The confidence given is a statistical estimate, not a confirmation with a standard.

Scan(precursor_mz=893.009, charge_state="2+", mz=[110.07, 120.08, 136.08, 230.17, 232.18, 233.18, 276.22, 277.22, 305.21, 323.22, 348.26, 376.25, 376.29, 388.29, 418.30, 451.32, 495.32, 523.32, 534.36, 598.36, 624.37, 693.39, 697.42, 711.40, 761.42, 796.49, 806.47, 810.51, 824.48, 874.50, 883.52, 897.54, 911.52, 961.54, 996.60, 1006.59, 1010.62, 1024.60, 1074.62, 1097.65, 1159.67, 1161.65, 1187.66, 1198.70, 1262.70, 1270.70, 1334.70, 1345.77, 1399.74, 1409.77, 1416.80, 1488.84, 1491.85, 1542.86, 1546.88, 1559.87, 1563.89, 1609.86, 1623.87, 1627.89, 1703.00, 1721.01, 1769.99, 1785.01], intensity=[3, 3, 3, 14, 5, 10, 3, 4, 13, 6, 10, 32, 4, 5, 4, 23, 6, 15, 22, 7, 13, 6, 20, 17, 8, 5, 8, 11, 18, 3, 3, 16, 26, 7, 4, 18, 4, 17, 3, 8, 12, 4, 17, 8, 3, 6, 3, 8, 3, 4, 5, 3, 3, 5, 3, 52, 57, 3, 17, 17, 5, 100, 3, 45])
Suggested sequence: (+304.21)-AFTSLSLYM(+15.99)K(+304.21) (confident)
Calculated mass: 1784.0039 Da
Taxon: Python bivittatus
Residues whose order the peaks leave open: none
Interpreted peaks: 120.08 (immonium F), 136.08 (immonium Y), 305.21 (whole tag), 348.26 (a1), 376.25 (b1), 451.32 (y1), 495.32 (a2), 523.32 (b2), 534.36 (y2-CH4SO), 598.36 (y2), 624.37 (b3), 693.39 (b4-H2O), 697.42 (y3-CH4SO), 711.40 (b4), 761.42 (y3), 796.49 (a5), 806.47 (b5-H2O), 810.51 (y4-CH4SO), 824.48 (b5), 874.50 (y4), 883.52 (a6), 897.54 (y5-CH4SO), 911.52 (b6), 961.54 (y5), 996.60 (a7), 1006.59 (b7-H2O), 1010.62 (y6-CH4SO), 1024.60 (b7), 1074.62 (y6), 1097.65 (y7-CH4SO), 1159.67 (a8), 1161.65 (y7), 1187.66 (b8), 1198.70 (y8-CH4SO), 1262.70 (y8), 1270.70 (b9-CH4SO), 1334.70 (b9), 1345.77 (y9-CH4SO), 1409.77 (y9), 1785.01 (p)

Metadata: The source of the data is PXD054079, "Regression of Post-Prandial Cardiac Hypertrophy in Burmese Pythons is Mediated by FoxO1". Source organism: Python bivittatus. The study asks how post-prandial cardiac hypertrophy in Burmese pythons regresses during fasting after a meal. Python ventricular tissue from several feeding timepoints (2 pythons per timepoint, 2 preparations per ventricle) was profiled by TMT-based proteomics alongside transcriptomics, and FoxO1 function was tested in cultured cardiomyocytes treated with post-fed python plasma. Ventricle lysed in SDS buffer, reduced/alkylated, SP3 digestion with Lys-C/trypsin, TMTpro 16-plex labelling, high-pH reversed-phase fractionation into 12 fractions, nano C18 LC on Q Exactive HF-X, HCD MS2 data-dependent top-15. Recorded for this sample: material: heart ventricle tissue; mixed: pooled feeding timepoints (TMT multiplex). Protease used: trypsin. The instrument was Q Exactive HF-X. Peaks come from MaxQuant's processed lists, in which most multiply charged fragments are given as 1+.